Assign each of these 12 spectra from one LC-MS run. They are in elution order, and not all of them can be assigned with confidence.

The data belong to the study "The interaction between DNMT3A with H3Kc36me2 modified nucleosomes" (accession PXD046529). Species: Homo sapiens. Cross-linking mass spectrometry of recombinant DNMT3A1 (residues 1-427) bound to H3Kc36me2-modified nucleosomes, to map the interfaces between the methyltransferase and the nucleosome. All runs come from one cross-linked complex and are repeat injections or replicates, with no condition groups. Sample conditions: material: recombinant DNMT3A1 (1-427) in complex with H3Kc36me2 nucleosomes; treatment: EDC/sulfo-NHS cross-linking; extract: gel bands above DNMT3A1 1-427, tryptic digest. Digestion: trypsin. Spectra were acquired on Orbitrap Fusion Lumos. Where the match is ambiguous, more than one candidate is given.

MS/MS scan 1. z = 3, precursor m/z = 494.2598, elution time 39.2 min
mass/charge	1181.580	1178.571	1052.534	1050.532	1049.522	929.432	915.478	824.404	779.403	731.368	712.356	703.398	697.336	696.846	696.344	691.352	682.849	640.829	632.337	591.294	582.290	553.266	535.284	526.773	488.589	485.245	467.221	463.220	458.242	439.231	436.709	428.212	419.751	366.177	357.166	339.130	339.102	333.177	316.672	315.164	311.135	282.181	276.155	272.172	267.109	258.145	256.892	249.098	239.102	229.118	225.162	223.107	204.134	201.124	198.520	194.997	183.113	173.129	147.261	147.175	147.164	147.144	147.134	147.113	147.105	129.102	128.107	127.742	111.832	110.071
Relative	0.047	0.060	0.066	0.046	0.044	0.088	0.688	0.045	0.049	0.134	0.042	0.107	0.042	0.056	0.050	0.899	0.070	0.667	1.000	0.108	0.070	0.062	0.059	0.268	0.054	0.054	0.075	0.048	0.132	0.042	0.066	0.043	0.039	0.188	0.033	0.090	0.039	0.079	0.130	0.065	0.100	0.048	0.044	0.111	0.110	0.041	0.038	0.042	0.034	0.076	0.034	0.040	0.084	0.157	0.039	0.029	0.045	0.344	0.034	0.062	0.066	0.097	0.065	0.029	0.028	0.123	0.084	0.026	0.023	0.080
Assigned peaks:
- 691.35: y11++
- 915.48: y7
- 640.83: y10++
- 173.13: a2
- 526.77: y8++
- 366.18: internal VEH
- 201.12: b2
- 458.24: y7++
- 129.10: y1-H2O
- 267.11: internal EH
- 591.29: y9++
- 703.40: y5
- 110.07: immonium H
- 229.12: internal VE
- 467.22: internal TVEH
- 582.29: y9-H2O++
- 1052.53: y8
- 488.59: precursor-NH3+++
- 282.18: b3-H2O
- 1181.58: y9
- 183.11: b2-H2O
- 276.16: y2
- 249.10: internal EH-H2O
- 258.15: y2-H2O
- 147.11: y1
Best candidate: VTVEHPDK[+57.0215]LEEK
Probability: 0.45
Competing matches: VTVEHPDKLE[+57.0215]EK, probability 0.15; VTVEHPDKLEE[+57.0215]K, probability 0.10
These differ only in where the modification sits.

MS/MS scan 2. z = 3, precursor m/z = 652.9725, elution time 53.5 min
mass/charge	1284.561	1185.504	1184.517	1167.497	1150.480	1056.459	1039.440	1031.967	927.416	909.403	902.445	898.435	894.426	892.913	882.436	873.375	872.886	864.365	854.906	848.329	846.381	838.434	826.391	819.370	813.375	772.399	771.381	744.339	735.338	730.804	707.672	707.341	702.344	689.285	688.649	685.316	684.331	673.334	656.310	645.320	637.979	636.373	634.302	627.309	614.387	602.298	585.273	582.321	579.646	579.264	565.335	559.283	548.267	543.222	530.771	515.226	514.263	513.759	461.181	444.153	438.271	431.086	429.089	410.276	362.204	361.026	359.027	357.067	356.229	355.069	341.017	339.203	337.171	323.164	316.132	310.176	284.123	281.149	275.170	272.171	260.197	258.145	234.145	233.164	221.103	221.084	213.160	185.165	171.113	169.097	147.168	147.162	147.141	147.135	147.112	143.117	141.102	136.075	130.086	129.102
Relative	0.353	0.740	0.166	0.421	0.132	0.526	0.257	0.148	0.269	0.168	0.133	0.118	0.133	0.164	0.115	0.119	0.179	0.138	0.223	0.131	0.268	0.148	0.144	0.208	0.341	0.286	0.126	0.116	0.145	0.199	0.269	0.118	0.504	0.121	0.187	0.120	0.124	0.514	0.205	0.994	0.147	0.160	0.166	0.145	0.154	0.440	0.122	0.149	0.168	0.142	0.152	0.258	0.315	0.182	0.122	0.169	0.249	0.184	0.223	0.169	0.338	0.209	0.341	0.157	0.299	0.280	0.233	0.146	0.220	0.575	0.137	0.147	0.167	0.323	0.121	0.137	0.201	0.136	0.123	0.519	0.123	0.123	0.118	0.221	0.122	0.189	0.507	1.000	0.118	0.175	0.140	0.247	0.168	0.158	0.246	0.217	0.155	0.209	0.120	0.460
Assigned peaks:
- 185.17: a2
- 645.32: y6
- 1185.50: y11
- 1056.46: y10
- 673.33: b7
- 213.16: b2
- 702.34: y7
- 129.10: y1-H2O
- 602.30: b6
- 1167.50: y11-H2O
- 1284.56: y12
- 813.38: y8
- 323.16: y6++
- 548.27: y5
- 362.20: y3
- 772.40: b8
- 927.42: y9
- 1039.44: y10-NH3
- 147.11: y1
- 143.12: internal AV-CO
- 656.31: b7-NH3
- 284.12: internal PGE
- 909.40: y9-H2O
- 627.31: y6-H2O
- 864.37: y17-NH3++
- 684.33: y7-H2O
- 258.15: y2-NH3
- 275.17: y2
- 585.27: b6-NH3
- 130.09: y1-NH3
- 685.32: y7-NH3
- 171.11: internal AV
Best candidate: VIAGM[+15.9949]NAVEENQ[-17.0265]GPGESQK
Probability: 0.40
Competing matches: VIAGM[+15.9949]NAVEEN[-17.0265]QGPGESQK, probability 0.35
These differ only in where the modification sits.

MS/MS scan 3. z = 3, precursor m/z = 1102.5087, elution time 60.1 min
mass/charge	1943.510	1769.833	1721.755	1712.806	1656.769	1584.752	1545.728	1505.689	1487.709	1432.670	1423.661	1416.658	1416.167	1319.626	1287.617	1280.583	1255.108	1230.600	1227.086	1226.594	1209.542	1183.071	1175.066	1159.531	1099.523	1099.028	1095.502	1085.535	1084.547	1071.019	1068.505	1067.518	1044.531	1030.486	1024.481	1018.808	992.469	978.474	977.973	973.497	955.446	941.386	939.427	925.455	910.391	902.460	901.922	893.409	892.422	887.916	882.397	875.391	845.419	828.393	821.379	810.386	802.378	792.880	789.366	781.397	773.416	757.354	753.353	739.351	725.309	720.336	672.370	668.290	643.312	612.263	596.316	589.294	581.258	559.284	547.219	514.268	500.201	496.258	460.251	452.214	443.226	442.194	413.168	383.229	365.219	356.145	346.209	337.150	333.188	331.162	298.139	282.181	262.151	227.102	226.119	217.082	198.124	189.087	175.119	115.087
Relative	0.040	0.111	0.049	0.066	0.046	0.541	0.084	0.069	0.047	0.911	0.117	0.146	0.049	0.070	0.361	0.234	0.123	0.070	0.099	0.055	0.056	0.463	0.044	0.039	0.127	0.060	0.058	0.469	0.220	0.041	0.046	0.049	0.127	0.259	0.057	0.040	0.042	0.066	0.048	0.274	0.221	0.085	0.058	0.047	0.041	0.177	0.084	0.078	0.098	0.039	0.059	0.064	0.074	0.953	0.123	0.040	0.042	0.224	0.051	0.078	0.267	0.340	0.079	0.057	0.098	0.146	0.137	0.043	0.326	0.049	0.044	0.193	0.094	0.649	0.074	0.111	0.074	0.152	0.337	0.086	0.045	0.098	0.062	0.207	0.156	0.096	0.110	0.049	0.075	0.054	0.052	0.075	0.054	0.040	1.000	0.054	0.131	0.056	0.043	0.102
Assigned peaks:
- 226.12: internal PQ
- 828.39: y17++
- 1432.67: y30++
- 559.28: y5
- 1584.75: y16
- 1183.07: y25++
- 1287.62: y13
- 973.50: y9
- 773.42: y7
- 1030.49: y32+++
- 792.88: y16++
- 902.46: y8
- 1416.66: y14
- 672.37: y6
- 198.12: internal PQ-CO
- 1044.53: y10
- 1099.52: y23++ M+1
- 1255.11: y27++
- 1423.66: y30-H2O++
- 1769.83: y19
- 1227.09: y26++ M+1
- 442.19: b4
- 356.15: internal PEE
- 581.26: internal PQPEE
- 452.21: internal EPQP
- 941.39: b9
- 333.19: y3
- 500.20: internal PEEGS
- 1319.63: y28++
- 1230.60: y12
- 978.47: y20++ M+1
- 1712.81: y18
- 413.17: internal PEEG
- 1099.03: y23++
- 189.09: a2
- 1226.59: y26++
- 217.08: b2
- 262.15: y2
- 298.14: internal PAE
- 977.97: y20++
- 1487.71: y15
- 596.32: internal PAGGQK[+57.0215]
- 668.29: b6
- 175.12: y1
- 227.10: internal EP
Best candidate: SEPQPEEGSPAGGQK[+57.0215]GGAPAEGEGAAETLPEASR
Probability: 0.85
Order taken from the database: S1-E2, P3-Q4, P5-E6, P10-A11, G12-Q14, E23-G24, P30-E31

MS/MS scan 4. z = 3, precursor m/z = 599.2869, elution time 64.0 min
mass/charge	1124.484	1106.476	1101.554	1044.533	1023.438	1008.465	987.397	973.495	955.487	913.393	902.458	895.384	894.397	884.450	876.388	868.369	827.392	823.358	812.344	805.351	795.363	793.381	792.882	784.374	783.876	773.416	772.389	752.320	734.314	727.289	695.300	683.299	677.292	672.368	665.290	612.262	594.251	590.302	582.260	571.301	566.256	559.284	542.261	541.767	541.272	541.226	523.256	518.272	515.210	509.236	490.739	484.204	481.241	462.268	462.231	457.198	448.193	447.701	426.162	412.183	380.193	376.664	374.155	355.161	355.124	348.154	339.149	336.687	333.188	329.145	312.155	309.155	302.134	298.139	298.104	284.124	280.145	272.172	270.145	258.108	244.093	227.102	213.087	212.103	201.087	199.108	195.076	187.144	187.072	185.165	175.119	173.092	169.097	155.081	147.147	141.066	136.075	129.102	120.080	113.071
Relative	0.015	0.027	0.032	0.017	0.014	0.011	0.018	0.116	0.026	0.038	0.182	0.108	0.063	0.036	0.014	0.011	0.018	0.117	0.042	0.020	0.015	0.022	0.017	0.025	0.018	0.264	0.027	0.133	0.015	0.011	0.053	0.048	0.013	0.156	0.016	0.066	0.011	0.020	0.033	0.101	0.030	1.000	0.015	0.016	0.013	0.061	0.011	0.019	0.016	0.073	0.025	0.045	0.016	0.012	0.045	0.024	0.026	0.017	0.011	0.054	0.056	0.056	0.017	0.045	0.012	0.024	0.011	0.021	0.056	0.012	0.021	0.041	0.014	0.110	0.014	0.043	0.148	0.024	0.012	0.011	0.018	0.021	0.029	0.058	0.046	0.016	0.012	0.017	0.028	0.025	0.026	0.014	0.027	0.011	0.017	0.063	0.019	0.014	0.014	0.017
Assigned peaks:
- 559.28: y5
- 773.42: y7
- 902.46: y8
- 672.37: y6
- 280.15: y5++
- 752.32: b9
- 823.36: b10
- 973.50: y9
- 298.14: internal PAE
- 509.24: b6
- 141.07: b2
- 894.40: b11
- 541.23: internal PAEGEG
- 212.10: b3
- 333.19: y3
- 380.19: b5
- 695.30: b8
- 201.09: internal AE
- 462.23: y4
- 484.20: internal PAEGE
- 355.16: internal PAEG
- 284.12: internal AET-H2O
- 309.16: b4
- 884.45: y8-H2O
- 1101.55: y11
- 566.26: b7
- 187.07: internal EG
- 1106.48: b13-H2O
- 169.10: internal AP
- 955.49: y9-H2O
- 175.12: y1
- 784.37: y16-H2O++ M+1
- 793.38: y16++ M+1
- 336.69: y6++
- 227.10: internal PE
- 805.35: b10-H2O
- 783.88: y16-H2O++
- 244.09: internal GEG
- 1044.53: y10
- 113.07: a2
- 792.88: y16++
- 199.11: internal PE-CO
- 481.24: a6
- 1124.48: b13
- 542.26: y5-NH3
- 734.31: b9-H2O
- 795.36: a10
- 173.09: internal AE-CO
- 302.13: internal AET
- 876.39: b11-H2O
- 1023.44: b12
- 677.29: b8-H2O
- 541.27: y5-H2O
- 329.15: internal EGAA
- 258.11: internal AEG
Best candidate: [+26.0157]-GGAPAEGEGAAETLPEASR
Probability: 0.85
Order taken from the database: G1-G2, A17-S18

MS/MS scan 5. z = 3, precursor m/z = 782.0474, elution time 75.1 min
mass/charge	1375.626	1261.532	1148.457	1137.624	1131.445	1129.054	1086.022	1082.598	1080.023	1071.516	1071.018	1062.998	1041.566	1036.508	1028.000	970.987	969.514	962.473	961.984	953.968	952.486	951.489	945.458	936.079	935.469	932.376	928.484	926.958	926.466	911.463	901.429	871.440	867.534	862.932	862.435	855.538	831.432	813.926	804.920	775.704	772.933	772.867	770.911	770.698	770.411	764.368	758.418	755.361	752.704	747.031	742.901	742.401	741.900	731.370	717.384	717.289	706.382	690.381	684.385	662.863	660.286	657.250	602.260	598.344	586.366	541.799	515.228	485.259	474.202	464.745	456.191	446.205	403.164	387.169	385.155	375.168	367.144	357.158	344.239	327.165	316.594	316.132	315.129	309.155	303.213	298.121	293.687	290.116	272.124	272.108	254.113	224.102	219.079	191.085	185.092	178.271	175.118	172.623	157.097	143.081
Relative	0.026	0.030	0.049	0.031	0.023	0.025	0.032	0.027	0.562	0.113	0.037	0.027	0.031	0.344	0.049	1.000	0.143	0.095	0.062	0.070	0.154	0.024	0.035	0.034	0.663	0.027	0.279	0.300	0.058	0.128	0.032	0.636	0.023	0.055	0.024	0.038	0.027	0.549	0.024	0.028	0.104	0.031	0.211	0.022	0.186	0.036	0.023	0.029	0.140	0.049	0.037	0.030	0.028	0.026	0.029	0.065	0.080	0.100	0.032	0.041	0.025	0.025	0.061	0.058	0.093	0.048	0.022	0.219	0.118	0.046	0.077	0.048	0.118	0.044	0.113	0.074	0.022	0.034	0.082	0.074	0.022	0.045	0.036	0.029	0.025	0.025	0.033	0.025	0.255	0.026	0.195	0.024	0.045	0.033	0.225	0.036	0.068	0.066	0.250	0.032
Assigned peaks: no assignments
Best candidate: no confident match

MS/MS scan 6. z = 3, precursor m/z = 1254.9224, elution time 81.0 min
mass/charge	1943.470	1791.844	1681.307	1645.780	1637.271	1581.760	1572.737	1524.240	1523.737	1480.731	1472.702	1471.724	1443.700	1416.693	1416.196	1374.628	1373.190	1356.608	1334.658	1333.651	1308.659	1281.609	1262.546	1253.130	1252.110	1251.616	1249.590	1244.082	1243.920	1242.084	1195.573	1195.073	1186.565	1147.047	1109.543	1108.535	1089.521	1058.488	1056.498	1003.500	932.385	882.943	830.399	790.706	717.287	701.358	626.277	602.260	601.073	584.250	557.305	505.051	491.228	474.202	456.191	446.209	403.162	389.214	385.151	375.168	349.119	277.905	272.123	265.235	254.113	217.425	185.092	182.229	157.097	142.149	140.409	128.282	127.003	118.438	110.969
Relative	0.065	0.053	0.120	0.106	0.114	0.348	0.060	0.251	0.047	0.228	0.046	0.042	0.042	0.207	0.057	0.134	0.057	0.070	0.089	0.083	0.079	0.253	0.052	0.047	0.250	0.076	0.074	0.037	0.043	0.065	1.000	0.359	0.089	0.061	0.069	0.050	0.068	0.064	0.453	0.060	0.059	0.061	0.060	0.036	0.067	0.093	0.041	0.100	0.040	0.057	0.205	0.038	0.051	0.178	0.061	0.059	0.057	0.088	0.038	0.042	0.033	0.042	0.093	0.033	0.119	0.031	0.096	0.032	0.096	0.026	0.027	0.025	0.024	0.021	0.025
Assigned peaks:
- 1195.57: y23++ M+1
- 1056.50: y11
- 1195.07: y23++
- 1281.61: y13
- 557.31: y6
- 474.20: b5
- 1374.63: b14
- 254.11: b3-H2O
- 602.26: b6
- 157.10: a2
- 185.09: b2
- 701.36: y8
- 272.12: b3
- 1186.57: y23-NH3++
- 389.21: y4
- 1251.62: y24++
- 1356.61: b14-H2O
- 1089.52: y21++
- 717.29: b7
- 456.19: b5-H2O
- 830.40: y9
- 1003.50: y19++
- 1572.74: y31-NH3++
- 932.39: b10
- 446.21: a5
- 403.16: b4
- 1416.20: y27++
- 584.25: b6-H2O
- 1523.74: y30++
- 375.17: a4
- 385.15: b4-H2O
Best candidate: SPSMAQDSGASELLPNGDLE[-18.0106]KRSEPQPEEGSPAGGQK
Probability: 0.15
Competing matches: SPSMAQDSGASELLPNGDLEKRSE[-18.0106]PQPEEGSPAGGQK, probability 0.15; SPSMAQDSGASELLPNGDLEKRS[-18.0106]EPQPEEGSPAGGQK, probability 0.10
These differ only in where the modification sits.

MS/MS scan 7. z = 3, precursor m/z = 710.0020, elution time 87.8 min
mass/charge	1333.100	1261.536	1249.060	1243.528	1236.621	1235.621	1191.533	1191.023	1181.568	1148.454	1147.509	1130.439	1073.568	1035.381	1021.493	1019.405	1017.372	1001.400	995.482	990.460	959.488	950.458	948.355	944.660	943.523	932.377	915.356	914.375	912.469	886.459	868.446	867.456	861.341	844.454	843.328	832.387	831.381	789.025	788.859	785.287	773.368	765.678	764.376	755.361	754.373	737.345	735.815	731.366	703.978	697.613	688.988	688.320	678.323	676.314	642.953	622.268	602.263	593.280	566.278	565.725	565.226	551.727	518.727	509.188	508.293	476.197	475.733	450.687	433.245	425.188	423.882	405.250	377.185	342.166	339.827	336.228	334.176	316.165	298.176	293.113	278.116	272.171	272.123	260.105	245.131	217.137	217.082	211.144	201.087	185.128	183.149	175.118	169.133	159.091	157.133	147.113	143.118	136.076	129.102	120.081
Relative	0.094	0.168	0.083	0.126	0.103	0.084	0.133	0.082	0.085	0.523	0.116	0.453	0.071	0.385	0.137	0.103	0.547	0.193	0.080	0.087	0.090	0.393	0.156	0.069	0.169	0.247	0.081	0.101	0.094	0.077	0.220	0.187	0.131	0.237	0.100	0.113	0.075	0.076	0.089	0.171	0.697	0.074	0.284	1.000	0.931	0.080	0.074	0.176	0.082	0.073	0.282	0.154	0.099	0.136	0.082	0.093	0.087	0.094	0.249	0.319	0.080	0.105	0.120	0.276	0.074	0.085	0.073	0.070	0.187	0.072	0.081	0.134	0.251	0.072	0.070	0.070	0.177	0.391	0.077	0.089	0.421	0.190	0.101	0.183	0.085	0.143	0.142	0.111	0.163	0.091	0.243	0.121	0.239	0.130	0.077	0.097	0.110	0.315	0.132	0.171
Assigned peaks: no assignments
Best candidate: unknown

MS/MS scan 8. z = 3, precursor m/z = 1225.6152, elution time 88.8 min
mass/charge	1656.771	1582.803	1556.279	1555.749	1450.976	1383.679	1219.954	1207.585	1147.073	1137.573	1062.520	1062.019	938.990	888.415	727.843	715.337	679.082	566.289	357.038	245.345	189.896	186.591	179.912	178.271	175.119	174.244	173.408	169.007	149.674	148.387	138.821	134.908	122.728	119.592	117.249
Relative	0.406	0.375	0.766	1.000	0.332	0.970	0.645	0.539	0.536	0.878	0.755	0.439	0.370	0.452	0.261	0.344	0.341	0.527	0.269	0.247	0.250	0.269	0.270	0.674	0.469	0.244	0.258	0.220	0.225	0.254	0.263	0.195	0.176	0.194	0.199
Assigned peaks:
- 1555.75: y13
- 1383.68: y11
- 1137.57: b21-H2O++
- 1062.52: y19++ M+1
- 1219.95: precursor-NH3+++
- 566.29: b5
- 175.12: y1
- 888.42: y6
- 1062.02: y19++
- 1656.77: y14
- 938.99: b16++
Best candidate: VTVEHPDKLEEKFPQVAATGDGPDIIFWAH[+57.0215]DR
Probability: 0.20
Competing matches: VTVEHPDKLEEKFPQVAATGDGPDIIFWAHD[+57.0215]R, probability 0.20
These differ only in where the modification sits.

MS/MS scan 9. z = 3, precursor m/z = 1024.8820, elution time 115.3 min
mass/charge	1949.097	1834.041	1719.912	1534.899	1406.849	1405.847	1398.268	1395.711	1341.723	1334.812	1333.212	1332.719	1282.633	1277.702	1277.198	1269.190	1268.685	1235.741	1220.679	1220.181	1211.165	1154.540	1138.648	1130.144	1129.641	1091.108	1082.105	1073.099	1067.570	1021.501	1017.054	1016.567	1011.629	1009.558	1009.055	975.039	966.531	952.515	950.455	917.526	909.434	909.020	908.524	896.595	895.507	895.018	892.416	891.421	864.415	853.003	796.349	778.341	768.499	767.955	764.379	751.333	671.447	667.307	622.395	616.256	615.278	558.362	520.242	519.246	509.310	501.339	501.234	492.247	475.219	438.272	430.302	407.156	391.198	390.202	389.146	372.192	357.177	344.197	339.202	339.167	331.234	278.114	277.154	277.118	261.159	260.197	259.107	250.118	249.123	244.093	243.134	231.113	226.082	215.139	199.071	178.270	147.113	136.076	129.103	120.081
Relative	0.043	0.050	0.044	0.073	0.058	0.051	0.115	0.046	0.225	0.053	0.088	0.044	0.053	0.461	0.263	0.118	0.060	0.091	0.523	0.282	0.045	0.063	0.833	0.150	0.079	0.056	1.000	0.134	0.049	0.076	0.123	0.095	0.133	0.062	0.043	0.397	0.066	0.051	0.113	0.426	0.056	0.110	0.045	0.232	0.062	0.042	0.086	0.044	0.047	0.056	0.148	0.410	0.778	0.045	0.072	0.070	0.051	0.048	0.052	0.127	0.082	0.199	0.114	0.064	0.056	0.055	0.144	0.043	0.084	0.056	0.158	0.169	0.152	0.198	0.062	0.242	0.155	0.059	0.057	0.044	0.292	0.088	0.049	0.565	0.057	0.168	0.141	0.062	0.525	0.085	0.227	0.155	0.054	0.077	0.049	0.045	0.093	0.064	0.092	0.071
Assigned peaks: no assignments
Best candidate: no confident match

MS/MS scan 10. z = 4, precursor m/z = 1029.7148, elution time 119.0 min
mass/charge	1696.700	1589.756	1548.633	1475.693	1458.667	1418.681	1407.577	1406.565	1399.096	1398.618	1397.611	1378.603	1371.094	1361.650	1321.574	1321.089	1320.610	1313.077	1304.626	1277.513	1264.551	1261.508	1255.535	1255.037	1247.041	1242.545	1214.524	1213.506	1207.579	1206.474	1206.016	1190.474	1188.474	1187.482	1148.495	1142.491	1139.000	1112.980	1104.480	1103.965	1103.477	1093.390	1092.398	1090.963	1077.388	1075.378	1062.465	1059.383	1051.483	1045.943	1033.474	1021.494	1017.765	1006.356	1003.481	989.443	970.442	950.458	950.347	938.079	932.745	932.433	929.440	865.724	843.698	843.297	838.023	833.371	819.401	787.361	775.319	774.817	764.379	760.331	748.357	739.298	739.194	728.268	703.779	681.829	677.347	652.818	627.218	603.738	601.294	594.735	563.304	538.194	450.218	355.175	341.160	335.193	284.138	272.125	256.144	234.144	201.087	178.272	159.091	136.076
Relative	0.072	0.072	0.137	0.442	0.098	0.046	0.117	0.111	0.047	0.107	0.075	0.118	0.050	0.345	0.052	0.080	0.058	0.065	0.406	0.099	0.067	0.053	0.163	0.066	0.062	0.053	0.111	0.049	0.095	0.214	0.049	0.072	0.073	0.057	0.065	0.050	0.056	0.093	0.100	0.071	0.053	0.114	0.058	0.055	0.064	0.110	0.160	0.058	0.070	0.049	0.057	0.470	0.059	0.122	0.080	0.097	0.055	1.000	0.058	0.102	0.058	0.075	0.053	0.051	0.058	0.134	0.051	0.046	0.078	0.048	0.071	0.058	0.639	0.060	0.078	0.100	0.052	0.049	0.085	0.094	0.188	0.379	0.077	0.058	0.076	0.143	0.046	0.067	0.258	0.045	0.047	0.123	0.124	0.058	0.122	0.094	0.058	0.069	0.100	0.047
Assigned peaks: no assignments
Best candidate: no reliable match

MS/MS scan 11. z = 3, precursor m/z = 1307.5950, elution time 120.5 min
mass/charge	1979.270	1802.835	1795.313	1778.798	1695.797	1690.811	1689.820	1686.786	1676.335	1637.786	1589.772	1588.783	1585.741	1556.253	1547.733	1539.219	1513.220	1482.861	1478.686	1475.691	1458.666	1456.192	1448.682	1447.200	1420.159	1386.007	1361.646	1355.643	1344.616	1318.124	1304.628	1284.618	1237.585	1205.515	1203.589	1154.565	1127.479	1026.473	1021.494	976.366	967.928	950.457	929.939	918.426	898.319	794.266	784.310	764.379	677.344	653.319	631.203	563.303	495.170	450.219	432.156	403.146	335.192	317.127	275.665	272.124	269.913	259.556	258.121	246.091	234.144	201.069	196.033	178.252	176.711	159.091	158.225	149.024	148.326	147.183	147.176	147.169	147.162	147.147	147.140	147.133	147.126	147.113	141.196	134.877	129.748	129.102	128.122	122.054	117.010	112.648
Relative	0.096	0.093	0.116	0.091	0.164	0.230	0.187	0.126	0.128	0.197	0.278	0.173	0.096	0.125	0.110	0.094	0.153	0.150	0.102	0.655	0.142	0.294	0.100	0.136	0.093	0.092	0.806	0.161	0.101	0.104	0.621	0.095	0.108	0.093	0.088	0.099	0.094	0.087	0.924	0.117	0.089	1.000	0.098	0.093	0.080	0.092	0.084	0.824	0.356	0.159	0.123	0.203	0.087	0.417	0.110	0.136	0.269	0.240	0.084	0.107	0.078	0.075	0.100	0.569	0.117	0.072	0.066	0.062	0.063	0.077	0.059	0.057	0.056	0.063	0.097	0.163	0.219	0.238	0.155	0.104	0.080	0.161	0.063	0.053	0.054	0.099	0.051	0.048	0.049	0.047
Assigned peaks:
- 950.46: y8
- 1021.49: y9
- 764.38: y7
- 1361.65: y12
- 1475.69: y13
- 1304.63: y11
- 246.09: b2
- 450.22: y4
- 677.34: y6
- 335.19: y3
- 317.13: b3
- 1690.81: y15 M+1
- 563.30: y5
- 1689.82: y15
- 1588.78: y14
- 1355.64: y25++
- 147.11: y1
- 1458.67: y13-NH3
- 403.15: internal ADTD
- 631.20: b6-NH3
- 234.14: y2
- 432.16: b4
- 272.12: internal AEA
- 1344.62: y12-NH3
- 258.12: internal WA
- 129.10: y1-H2O
- 1284.62: y23++
- 1420.16: y26++
- 1802.84: y33++
- 794.27: b7-NH3
- 495.17: internal DTDY
- 898.32: b8
- 159.09: immonium W
Best candidate: MNADTDYSIAEAAFNKGETAMTINGPWAWSNIDTSK
Probability: 0.99
Order taken from the database: M1-N2, T5-S8, I9-A10, F14-M21, P26-W27

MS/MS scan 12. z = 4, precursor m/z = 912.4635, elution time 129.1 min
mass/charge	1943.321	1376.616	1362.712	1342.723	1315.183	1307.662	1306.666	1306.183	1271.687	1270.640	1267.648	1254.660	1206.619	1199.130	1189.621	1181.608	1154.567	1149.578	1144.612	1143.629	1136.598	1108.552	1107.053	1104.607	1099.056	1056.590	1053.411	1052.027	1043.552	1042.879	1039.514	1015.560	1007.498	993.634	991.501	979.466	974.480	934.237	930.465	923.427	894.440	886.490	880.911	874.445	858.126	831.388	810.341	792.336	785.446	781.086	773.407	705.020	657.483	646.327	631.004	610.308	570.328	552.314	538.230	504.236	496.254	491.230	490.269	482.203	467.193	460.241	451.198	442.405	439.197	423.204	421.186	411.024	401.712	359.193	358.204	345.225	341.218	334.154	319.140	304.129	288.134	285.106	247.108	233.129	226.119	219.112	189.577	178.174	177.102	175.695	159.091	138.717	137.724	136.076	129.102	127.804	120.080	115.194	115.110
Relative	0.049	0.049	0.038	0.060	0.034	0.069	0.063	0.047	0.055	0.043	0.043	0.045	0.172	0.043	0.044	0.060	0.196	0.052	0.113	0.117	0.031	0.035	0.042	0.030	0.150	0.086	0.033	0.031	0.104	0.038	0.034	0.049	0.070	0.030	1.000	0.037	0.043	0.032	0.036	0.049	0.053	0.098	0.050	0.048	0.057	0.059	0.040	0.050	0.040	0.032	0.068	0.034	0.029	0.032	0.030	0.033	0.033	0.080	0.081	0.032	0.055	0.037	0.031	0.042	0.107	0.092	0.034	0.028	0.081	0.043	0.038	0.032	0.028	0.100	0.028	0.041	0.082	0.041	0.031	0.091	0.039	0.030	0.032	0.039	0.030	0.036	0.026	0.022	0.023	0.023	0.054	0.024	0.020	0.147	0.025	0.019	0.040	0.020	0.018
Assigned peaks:
- 991.50: y8
- 1154.57: y9
- 1099.06: y18++
- 136.08: immonium Y
- 467.19: b4
- 304.13: b3
- 439.20: a4
- 538.23: b5
- 496.25: y8++
- 159.09: immonium W
- 894.44: y7
- 1149.58: y19++
- 792.34: b8-H2O
- 923.43: b9
- 974.48: y8-NH3
- 1267.65: y10
- 1270.64: y21++
- 345.23: y3
- 120.08: immonium F
- 810.34: b8
- 288.13: internal TW
- 1362.71: y23++
- 219.11: a2
- 247.11: b2
- 646.33: y5
Best candidate: [+42.0106]-FGGYAQSGLLAEITPDKAFQDKLYPFTWDAVR
Probability: 0.90
Order taken from the database: F1-G2, Q6-G8, L10-A11, E12-I13, P15-K22, F26-T27, W28-D29, A30-R32